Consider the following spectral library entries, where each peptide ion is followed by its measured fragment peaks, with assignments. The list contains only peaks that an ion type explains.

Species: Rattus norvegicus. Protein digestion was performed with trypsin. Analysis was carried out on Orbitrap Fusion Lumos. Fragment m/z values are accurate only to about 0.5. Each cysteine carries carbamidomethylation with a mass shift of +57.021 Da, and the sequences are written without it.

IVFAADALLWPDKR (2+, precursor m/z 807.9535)
    701.55|999 <y5>
    515.40|541 <y4>
    303.26|538 <y2>
    1100.75|444 <b10>
    799.25|431 <p-H2O(2+)>
    914.58|398 <b9>
    751.68|343 <y13(2+)>
    688.35|284 <b7>
    927.61|282 <y7>
    998.69|255 <y8>
    1184.82|211 <y10>
    1101.75|206 <b10 isotope>
Confidence: 0.99

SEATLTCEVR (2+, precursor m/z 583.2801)
    574.24|999 <p-H2O(2+)>
    664.41|402 <y5>
    949.65|263 <y8>
    563.35|255 <y4>
    475.39|236 <y8(2+)>
    878.62|170 <y7>
    777.43|152 <y6>
    484.23|138 <b5-H2O>
    502.39|134 <b5>
    665.47|124 <y5 isotope>
    217.13|118 <b2>
    288.34|115 <b3>
    564.39|113 <y4 isotope>
    778.42|78 <y6 isotope>
    879.52|65 <y7 isotope>
    991.46|63 <b9>
    389.26|62 <b4>
    274.23|58 <y2>
Confidence: 0.99

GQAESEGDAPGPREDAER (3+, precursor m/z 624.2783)
    843.65|999 <y16(2+)>
    808.14|379 <y15(2+)>
    743.39|256 <y14(2+)>
    607.10|167 <y11(2+)>
    635.32|141 <y12(2+)>
    699.90|88 <y13(2+)>
    513.86|72 <y9(2+)>
    257.18|57 <b3>
    386.24|44 <b4>
    774.46|40 <b8>
    186.11|39 <b2>
    369.18|27 <b4-NH3>
    584.35|27 <b6-H2O>
Confidence: 0.99